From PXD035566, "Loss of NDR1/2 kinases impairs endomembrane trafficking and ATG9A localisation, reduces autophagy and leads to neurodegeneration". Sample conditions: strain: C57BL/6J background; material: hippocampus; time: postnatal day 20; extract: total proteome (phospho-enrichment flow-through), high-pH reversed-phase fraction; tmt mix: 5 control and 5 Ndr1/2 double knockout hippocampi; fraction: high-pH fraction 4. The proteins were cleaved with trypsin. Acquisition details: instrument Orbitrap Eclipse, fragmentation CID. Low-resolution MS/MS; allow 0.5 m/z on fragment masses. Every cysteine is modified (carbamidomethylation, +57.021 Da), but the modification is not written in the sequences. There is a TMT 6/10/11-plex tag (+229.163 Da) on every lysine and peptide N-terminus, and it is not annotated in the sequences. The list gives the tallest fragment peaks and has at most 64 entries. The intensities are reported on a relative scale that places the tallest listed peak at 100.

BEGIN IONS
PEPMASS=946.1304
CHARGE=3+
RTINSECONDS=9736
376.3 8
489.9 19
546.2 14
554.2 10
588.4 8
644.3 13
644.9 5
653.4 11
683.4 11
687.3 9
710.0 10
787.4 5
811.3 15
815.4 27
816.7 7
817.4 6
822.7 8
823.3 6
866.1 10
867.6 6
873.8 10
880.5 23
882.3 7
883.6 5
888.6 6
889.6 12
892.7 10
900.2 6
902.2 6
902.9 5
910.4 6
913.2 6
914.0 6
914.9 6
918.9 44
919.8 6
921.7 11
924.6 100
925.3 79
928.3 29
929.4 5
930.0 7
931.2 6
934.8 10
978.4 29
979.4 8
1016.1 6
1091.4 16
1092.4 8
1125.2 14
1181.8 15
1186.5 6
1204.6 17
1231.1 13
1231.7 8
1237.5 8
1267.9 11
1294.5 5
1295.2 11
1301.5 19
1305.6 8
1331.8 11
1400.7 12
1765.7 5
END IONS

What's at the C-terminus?
Arginine, i.e. R.

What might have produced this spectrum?
1. EQTVQYILTMVDDM[+15.9949]LQENHQR | 0.99

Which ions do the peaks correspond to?
b6^2+ 489.9, b7^2+ 546.2, y4 554.2, b3 588.4, b9^2+ 653.4, y5 683.4, b4 687.3, b10-H2O^2+ 710.0, a5 787.4, y6 811.3, b5 815.4, y14^2+ 873.8, b13^2+ 883.6, y7 924.6, y15^2+ 930.0, b6 978.4, b6 13C 979.4, b7 1091.4, b7 13C 1092.4, y18^2+ 1125.2, y9 1186.5, b8 1204.6, y20-NH3^2+ or y20-H2O^2+ 1231.1, b19^2+ 1267.9, y10 1301.5, b9 1305.6, b20^2+ 1331.8, y11 1400.7, b13 1765.7

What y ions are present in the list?
y4, y5, y6, y7, y9, y10, y11, y14, y15 and y18.

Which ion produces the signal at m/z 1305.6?
m/z 1305.6 is labelled b9, which refers to the first 9 residues (EQTVQYILT), charge 1+.

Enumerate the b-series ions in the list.
b3, b4, b5, b6, b7, b8, b9, b13, b19 and b20.

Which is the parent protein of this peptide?
V-type proton ATPase subunit H (Atp6v1h, Q8BVE3), residues 87 to 107.